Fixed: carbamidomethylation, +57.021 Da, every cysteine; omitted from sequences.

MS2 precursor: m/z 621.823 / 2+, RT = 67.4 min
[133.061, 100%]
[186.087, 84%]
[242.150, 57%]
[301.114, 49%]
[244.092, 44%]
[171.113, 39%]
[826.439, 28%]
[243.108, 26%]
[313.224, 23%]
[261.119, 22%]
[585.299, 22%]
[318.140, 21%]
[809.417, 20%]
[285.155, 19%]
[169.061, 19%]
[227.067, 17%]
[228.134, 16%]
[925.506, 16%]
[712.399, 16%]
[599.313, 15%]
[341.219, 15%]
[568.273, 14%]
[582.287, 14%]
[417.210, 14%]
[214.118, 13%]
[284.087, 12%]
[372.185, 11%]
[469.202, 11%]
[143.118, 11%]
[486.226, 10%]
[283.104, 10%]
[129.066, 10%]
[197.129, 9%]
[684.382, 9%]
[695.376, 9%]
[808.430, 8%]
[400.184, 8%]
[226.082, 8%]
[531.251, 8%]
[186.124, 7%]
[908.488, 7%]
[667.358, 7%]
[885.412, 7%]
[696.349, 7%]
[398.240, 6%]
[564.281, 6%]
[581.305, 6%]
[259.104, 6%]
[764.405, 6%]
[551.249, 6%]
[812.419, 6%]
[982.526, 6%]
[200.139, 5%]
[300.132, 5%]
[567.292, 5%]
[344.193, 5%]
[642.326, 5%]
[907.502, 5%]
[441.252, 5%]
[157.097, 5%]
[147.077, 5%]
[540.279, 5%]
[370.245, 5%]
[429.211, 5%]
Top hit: LGAVGSNLNVGQN - 99%
Modifications: none
Formula: C51H87N17O19
Matched intensity: 79%
Bonds covered: 10 of 12
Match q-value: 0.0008
Taxon: Ramazzottius varieornatus
Stretches of unproven order: L1-G2, S6-N7
Peak labels:
- 129.066: internal GA
- 133.061: y1
- 143.118: a2
- 157.097: internal VG
- 171.113: b2
- 186.087: internal GQ
- 186.124: internal NV-CO
- 200.139: internal NL-CO
- 214.118: internal NV
- 228.134: internal NL
- 242.150: b3
- 243.108: y2-H2O
- 244.092: y2-NH3
- 259.104: internal GSN
- 261.119: y2
- 285.155: internal VGQ
- 300.132: y3-H2O
- 301.114: y3-NH3
- 313.224: a4
- 318.140: y3
- 341.219: b4
- 370.245: a5
- 372.185: internal GSNL
- 398.240: b5
- 400.184: y4-NH3
- 417.210: y4
- 429.211: internal SNLN
- 531.251: y5
- 581.305: b7-H2O
- 582.287: b7-NH3
- 599.313: b7
- 695.376: b8-NH3
- 712.399: b8
- 808.430: b9-H2O
- 809.417: b9-NH3
- 826.439: b9
- 885.412: y9-NH3
- 907.502: b10-H2O
- 908.488: b10-NH3
- 925.506: b10
- 982.526: b11

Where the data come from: The study covers Ramazzottius varieornatus and Hypsibius exemplaris. Conditions of this sample: material: storage cells; treatment: starved 48 h. The protease used was trypsin. Instrument: Orbitrap Exploris 480; fragmentation: HCD.